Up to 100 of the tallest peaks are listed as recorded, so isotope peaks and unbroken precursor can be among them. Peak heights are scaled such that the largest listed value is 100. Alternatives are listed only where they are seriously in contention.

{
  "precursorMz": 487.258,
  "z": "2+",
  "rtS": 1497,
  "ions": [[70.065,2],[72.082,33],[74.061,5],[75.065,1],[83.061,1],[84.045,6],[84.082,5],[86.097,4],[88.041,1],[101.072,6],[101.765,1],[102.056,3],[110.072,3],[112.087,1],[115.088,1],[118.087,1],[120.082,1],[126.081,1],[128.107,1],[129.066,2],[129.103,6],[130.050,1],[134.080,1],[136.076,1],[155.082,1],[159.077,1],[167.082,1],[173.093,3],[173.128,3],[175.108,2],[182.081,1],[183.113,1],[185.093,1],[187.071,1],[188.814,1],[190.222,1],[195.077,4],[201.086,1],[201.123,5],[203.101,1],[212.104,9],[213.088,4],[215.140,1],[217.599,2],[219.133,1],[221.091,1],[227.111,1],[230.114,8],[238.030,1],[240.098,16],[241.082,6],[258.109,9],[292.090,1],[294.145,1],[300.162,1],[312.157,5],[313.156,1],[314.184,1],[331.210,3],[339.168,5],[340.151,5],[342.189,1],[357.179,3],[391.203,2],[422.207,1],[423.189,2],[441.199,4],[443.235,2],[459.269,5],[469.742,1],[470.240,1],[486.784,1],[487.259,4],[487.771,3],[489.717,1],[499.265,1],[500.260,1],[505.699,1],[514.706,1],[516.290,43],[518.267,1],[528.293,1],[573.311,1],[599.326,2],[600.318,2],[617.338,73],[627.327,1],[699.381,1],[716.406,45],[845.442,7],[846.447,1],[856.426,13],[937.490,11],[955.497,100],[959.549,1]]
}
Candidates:
#1 QEVTGQRGV (99%)
Modifications: none | Molecular formula: C39H68N14O15 | Calculated mass: 972.4989 Da | Intensity explained: 63% | Backbone bonds with an ion: 8 of 8 | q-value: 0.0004 | Measured neutral mass: 972.501 Da
Peak assignments:
72.082	imm V
74.061	imm T
75.065	imm T 13C
84.045	imm E-H2O
101.072	a1
102.056	imm E
112.087	imm R-NH3
118.087	y1
159.077	int(TG)
173.128	int(VT-CO)
175.108	y2
183.113	int(VT-H2O)
201.123	int(VT)
230.114	a2
240.098	b2-H2O
241.082	b2-NH3
258.109	b2
314.184	y3-NH3
331.210	y3
339.168	b3-H2O
340.151	b3-NH3
342.189	int(GQR)
357.179	b3
391.203	b7-H2O++
441.199	b4-NH3
443.235	int(TGQR)
459.269	y4
487.259	prec++
499.265	y5-NH3
516.290	y5
599.326	y6-H2O
600.318	y6-NH3
617.338	y6
699.381	y7-NH3
716.406	y7
845.442	y8
846.447	y8 13C
856.426	b8

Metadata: The sample was sourced from Homo sapiens. The sample: extract: MHC class I immunoprecipitated peptides. The peptides were not produced by a protease digestion step. These spectra were measured on orbitrap.